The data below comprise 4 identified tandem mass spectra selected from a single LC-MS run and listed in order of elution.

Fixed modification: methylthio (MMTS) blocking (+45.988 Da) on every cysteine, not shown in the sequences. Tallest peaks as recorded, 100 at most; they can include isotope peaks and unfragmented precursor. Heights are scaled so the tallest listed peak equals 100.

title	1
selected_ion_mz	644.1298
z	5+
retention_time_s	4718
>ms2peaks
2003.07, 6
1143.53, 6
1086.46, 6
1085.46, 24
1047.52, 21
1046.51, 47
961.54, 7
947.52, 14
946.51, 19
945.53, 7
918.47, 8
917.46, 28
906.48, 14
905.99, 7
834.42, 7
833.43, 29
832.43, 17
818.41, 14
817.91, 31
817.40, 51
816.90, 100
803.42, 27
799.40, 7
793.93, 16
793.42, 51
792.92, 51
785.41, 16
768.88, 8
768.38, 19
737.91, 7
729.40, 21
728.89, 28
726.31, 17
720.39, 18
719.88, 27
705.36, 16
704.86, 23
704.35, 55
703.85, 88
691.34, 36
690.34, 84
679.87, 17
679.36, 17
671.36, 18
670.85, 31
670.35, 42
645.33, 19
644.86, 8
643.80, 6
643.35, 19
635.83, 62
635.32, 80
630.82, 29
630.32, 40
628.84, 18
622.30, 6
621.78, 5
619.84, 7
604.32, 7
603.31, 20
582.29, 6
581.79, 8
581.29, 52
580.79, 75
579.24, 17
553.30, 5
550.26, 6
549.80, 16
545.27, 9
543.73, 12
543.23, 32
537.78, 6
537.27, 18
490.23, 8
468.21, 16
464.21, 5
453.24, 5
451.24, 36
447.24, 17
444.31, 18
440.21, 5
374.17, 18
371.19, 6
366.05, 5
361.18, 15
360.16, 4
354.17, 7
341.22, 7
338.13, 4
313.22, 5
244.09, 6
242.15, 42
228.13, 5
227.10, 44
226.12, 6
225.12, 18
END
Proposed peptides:
1. KIFHQHGIHSATVQPEFVSGDVNEDIRR (probable)
Mods: none; From protein: Vacuolar zinc transporter ZRC1 (ZRC1, P20107); Protein's organism: Saccharomyces cerevisiae; Neutral mass: 3215.613 Da; Order not shown by the fragments: K1-I8, S10-A11, G20-D21, V22-D25, I26-R28
Peak identities:
226.12 → internal-QP
227.10 → internal-PE
228.13 → internal-VQ
244.09 → internal-NE
374.17 → internal-PEF
444.31 → y3
451.24 → y7^2
453.24 → b12^3
537.27 → y9^2
537.78 → y9^2 13C
549.80 → b9^2
580.79 → y10^2
581.29 → y10^2 13C
581.79 → y10^2 13C2
582.29 → y10^2 13C3
619.84 → b11-H2O^2
628.84 → b11^2
630.32 → y11^2
630.82 → y11^2 13C
670.85 → b12-NH3^2
679.36 → b12^2
679.87 → b12^2 13C
703.85 → y12^2
704.35 → y12^2 13C
704.86 → y12^2 13C2
705.36 → y12^2 13C3
719.88 → b13-H2O^2
728.89 → b13^2
729.40 → b13^2 13C
768.38 → y13^2
792.92 → b14^2
793.42 → b14^2 13C
793.93 → b14^2 13C2
816.90 → y14^2
817.40 → y14^2 13C
817.91 → y14^2 13C2
818.41 → y14^2 13C3
961.54 → b8
1143.53 → y10-NH3

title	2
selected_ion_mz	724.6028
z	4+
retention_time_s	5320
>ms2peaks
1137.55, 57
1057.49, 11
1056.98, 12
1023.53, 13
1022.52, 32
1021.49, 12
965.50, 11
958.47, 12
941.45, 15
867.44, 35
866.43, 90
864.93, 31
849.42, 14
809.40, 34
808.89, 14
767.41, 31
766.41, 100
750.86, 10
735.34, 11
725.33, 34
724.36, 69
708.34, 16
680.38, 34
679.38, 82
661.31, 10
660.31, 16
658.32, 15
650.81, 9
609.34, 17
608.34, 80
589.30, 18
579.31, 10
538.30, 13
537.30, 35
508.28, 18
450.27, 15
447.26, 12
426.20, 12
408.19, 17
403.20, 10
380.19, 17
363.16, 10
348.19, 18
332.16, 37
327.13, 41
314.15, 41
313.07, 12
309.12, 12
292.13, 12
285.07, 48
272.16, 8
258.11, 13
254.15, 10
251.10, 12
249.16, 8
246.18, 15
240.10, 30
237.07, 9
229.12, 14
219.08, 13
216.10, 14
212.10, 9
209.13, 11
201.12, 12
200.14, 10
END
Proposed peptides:
1. MSLAPHEYKPVQTTESDNTSAASGFVK (probable)
Mods: none; From protein: Activator of SKN7 protein 10 (ASK10, P48361); Protein's organism: Saccharomyces cerevisiae; Neutral mass: 2894.382 Da; Order not shown by the fragments: M1-S2, P5-T19, G24-F25, V26-K27
Peak identities:
201.12 → internal-SL
216.10 → internal-NT
219.08 → b2
246.18 → y2
254.15 → internal-SLA-H2O
272.16 → internal-SLA
292.13 → internal-SGF
314.15 → b3-H2O
332.16 → b3
363.16 → internal-ASGF
403.20 → b4
450.27 → y4
537.30 → y5
538.30 → y5 13C
608.34 → y6
609.34 → y6 13C
679.38 → y7
680.38 → y7 13C
766.41 → y8
767.41 → y8 13C
1056.98 → b19-NH3^2

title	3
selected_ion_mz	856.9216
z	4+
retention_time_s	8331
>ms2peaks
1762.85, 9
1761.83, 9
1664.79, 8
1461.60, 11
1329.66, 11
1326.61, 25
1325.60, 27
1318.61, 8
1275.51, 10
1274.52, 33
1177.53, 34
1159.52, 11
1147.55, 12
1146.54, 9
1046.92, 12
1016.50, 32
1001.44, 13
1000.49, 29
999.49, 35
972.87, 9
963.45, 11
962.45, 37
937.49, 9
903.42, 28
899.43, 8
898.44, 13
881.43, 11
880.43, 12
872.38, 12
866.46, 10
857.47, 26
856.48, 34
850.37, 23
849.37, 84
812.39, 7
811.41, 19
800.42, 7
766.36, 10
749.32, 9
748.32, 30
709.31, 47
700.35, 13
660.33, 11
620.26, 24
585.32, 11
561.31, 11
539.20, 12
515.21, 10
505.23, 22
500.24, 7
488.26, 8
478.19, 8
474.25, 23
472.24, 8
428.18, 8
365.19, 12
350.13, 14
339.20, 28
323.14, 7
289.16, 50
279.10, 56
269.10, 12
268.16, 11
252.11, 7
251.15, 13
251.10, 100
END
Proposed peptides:
1. LHNPVSYSPSNEPIQPSSSLLSQLTQDTDNR (confident)
Mods: none; From protein: Uncharacterized protein YEL043W (YEL043W, P32618); Protein's organism: Saccharomyces cerevisiae; Neutral mass: 3423.657 Da; Order not shown by the fragments: L1-H2, P4-V5, S6-Y7, P9-E12, P13-Q15, S17-L21, S22-Q23, T28-D29, N30-R31
Peak identities:
251.15 → b2
289.16 → y2
339.20 → internal-PIQ
365.19 → b3
428.18 → internal-PSNE
472.24 → internal-PSSSL
505.23 → y4
561.31 → b5
585.32 → internal-PSSSLL
620.26 → y5
748.32 → y6
811.41 → b7
849.37 → y7
850.37 → y7 13C
880.43 → b8-H2O
881.43 → b8-H2O 13C
898.44 → b8
962.45 → y8
963.45 → y8 13C
1159.52 → y10-H2O
1177.53 → y10
1325.60 → b12
1326.61 → b12 13C
1664.79 → y15
1761.83 → y16

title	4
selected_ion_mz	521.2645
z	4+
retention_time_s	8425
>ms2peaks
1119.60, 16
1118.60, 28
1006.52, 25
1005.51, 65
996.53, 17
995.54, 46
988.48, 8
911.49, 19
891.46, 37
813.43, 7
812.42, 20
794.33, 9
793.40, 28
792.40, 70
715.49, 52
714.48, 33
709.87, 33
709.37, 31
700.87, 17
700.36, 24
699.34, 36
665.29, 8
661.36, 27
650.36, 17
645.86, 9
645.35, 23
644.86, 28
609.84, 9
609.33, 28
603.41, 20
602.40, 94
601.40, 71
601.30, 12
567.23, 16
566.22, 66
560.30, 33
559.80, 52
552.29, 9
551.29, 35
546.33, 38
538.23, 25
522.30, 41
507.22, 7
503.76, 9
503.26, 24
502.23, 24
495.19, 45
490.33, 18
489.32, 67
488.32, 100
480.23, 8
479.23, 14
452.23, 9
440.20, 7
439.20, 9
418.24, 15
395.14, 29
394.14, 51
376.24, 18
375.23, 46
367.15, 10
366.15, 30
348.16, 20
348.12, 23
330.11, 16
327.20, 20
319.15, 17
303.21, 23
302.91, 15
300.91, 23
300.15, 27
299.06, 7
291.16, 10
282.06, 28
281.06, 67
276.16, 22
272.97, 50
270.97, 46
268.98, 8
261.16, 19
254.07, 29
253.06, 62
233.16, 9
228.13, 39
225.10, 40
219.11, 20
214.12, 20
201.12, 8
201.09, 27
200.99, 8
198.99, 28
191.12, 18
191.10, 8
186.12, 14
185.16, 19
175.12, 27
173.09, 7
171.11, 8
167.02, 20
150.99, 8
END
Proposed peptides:
1. FAEM(ox)AVEAVINVMDKDRK (confident)
Mods: oxidation on M4; From protein: T-complex protein 1 subunit epsilon (CCT5, P40413); Protein's organism: Saccharomyces cerevisiae; Neutral mass: 2081.029 Da; Order not shown by the fragments: F1-A2, R17-K18
Peak identities:
191.12 → a2
219.11 → b2
300.15 → internal-AVE
303.21 → y2
327.20 → internal-VIN
330.11 → internal-AEM(ox)-H2O
348.12 → internal-AEM(ox)
348.16 → b3
418.24 → y3
495.19 → b4
502.23 → b5-CH4SO
503.26 → y8^2
503.76 → y8^2 13C
538.23 → a5
546.33 → y4
551.29 → y9-NH3^2
559.80 → y9^2
560.30 → y9^2 13C
566.22 → b5
567.23 → b5 13C
609.33 → y10^2
609.84 → y10^2 13C
644.86 → y11^2
661.36 → y5
665.29 → b6
709.37 → y12^2
709.87 → y12^2 13C
792.40 → y6
793.40 → y6 13C
794.33 → b7
891.46 → y7
988.48 → y8-NH3
1005.51 → y8
1006.52 → y8 13C
1118.60 → y9
1119.60 → y9 13C

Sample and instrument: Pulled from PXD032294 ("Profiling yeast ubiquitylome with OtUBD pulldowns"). Sample species: Saccharomyces cerevisiae. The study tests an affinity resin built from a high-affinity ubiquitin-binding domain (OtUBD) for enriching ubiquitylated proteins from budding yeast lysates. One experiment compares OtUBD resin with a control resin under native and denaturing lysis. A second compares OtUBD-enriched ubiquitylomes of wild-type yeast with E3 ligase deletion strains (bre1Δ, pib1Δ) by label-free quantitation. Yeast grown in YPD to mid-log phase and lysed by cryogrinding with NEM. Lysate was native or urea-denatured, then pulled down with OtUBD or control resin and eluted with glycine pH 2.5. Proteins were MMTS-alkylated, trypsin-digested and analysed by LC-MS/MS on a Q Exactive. Sample conditions: material: whole cell lysate, affinity pulldown eluate; medium: YPD; time: mid-exponential phase. The proteins underwent trypsin digestion. The experiment used Q Exactive as its mass spectrometer.